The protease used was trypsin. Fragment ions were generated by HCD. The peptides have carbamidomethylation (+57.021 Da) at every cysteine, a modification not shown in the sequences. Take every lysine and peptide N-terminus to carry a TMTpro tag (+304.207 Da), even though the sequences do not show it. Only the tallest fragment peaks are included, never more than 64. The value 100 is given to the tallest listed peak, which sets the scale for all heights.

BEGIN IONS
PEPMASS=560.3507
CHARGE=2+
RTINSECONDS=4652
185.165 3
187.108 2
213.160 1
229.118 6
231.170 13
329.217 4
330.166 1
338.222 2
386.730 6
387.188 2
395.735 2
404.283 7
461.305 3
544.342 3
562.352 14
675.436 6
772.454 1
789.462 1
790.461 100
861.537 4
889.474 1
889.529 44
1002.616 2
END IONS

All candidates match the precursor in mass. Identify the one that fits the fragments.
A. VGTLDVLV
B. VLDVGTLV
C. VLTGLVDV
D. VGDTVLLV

Chosen: A (VGTLDVLV).

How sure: 0.99
Assigned peaks: 231.170 y2, 404.283 b1, 461.305 b2, 562.352 b3, 675.436 b4, 790.461 b5, 889.529 b6, 1002.616 b7, 213.160 y2-H2O, 544.342 b3-H2O, 772.454 b5-H2O, 861.537 a6, 229.118 LD internal, 330.166 TLD internal, 387.188 GTLD internal